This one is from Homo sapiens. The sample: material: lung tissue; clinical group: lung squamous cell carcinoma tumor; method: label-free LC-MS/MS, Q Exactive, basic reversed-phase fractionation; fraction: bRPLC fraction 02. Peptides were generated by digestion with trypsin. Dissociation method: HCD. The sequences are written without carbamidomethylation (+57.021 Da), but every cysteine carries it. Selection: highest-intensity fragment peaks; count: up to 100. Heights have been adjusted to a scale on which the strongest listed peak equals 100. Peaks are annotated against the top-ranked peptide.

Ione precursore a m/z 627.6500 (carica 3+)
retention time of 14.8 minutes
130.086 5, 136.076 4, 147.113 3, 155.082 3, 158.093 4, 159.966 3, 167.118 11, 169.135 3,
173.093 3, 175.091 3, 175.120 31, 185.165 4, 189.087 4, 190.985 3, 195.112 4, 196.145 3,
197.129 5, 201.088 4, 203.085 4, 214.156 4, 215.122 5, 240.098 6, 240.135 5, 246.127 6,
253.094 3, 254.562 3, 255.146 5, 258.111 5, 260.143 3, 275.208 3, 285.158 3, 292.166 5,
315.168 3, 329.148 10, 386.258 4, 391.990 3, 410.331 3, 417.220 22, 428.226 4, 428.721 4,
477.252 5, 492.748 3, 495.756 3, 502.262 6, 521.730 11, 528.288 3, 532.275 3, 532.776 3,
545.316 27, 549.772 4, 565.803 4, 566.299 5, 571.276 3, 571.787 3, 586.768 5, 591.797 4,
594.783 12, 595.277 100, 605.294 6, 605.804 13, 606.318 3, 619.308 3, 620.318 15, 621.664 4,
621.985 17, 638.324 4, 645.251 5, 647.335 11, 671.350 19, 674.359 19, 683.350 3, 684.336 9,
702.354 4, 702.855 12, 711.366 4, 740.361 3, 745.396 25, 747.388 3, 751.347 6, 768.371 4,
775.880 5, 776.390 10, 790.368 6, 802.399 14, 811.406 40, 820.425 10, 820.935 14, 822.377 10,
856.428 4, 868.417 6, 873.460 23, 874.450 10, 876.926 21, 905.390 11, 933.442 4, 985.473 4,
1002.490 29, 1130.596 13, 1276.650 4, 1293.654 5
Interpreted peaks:
175.120,y1+ +R
417.220,y4+ +GNA
545.316,y5+ +K
674.359,y6+ +E
745.396,y7+ +A
873.460,y8+ +Q
1002.490,y9+ +E
1130.596,y10+ +K
565.803,y10++
1293.654,y11+ +Y
647.335,y11++
711.366,y12++ +Q
775.880,y13++ +E
811.406,y14++ +A
876.926,y15++ +M
260.143,b2+ +KM
751.347,b6+
158.093,y1-NH3+
528.288,y5-NH3+
856.428,y8-NH3+
428.226,y8-H2O++
428.721,y8-NH3++
985.473,y9-NH3+
492.748,y9-H2O++
1276.650,y11-NH3+
638.324,y11-H2O++
702.354,y12-H2O++
702.855,y12-NH3++
802.399,y14-H2O++
868.417,y15-NH3++
595.277,b10-H2O++
173.093,AE-CO internal
175.091,MA-CO internal
201.088,AE internal
203.085,MA internal
240.098,EQ-H2O internal
258.111,EQ internal
292.166,YK internal
315.168,EKG internal
329.148,AEQ internal
136.076,imm(Y)
566.299,y10++ isotope
Leading candidate: KMAEQYKEQAEKGNAR, probability 99%
Monoisotopic mass: 1879.9210 Da
Cleavages seen: 13 of 15
Protein: Myosin-11 (MYH11, P35749)
Precursor neutral mass: 1879.928 Da
Residues whose order the peaks leave open: G13-A15